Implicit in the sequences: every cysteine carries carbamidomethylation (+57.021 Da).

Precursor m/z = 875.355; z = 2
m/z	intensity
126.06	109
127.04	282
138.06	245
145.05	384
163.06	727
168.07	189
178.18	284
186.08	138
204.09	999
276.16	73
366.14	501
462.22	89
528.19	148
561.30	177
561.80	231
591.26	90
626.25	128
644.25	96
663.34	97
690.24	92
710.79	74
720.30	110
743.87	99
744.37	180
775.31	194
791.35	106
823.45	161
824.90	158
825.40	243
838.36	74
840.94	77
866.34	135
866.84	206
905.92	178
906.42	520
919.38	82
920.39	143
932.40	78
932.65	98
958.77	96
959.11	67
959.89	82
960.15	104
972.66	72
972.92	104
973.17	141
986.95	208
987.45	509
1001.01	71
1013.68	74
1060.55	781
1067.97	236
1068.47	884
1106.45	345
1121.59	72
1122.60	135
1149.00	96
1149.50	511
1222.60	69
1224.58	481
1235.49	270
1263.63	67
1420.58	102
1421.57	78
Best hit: EAQ[+0.9840]GQEGEEAEEGEEK
Certainty: moderate
Other contenders: EAQGQ[+0.9840]EGEEAEEGEEK [very low]
Positional isomers that this scan does not fully resolve.
Precursor neutral mass: 1748.695 Da
What each peak is (first sequence): y2 (276.16), y4 (462.22), y5 (591.26), y6 (720.30), y7 (791.35), y8 (920.39), y10 (1106.45), y11 (1235.49), y13 (1420.58), y13^2 (710.79), y14^2 (775.31), b6 (644.25), b6-H2O (626.25), precursor-H2O^2 (866.34), precursor-NH3^2 (866.84)

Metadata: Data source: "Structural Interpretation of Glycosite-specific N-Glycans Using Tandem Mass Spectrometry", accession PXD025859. Experimental condition: organism: Mus musculus; material: brain; treatment: hexosaminidase. Protein cleavage by trypsin. MS2 spectra: HCD, acquired on Orbitrap Fusion Lumos.